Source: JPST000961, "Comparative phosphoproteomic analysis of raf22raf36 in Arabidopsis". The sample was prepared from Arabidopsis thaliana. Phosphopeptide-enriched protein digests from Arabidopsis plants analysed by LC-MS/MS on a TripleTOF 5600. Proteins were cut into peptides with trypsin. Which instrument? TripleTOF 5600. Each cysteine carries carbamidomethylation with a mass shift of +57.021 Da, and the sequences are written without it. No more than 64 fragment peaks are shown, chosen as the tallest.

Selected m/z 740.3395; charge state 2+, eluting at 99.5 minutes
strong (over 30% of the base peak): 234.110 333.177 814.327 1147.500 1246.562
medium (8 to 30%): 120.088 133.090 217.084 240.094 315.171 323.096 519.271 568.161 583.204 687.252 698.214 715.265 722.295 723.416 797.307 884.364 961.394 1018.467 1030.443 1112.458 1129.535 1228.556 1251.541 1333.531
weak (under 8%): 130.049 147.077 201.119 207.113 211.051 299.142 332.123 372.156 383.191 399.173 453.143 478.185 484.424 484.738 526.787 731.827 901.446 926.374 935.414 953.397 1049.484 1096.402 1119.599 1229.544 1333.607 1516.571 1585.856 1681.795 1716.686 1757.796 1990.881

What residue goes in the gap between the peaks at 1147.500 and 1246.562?
The observed gap, 99.062, agrees with the residue mass of valine (V), 99.068.

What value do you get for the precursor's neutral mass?
Multiplying (m/z − 1.00728) by 2 gives a neutral mass of 1478.664 Da.

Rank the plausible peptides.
{"NNQQDDVFSVVSQ": 0.99}

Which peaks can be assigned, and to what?
  130.049 y1-NH3
  147.077 y1
  217.084 y2-NH3
  234.110 y2
  315.171 y3-H2O
  333.177 y3
  519.271 y5
  583.204 b5-NH3
  715.265 b6
  731.827 precursor-NH3++
  797.307 b7-NH3
  814.327 b7
  961.394 b8
  1030.443 b9-H2O
  1147.500 b10
  1228.556 b11-H2O
  1229.544 b11-NH3
  1246.562 b11
  1333.607 b12

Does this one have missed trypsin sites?
None.

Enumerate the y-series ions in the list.
y1, y2, y3 and y5.

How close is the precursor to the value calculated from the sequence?
Calculated m/z 740.3392 implies an error of +0.5 ppm.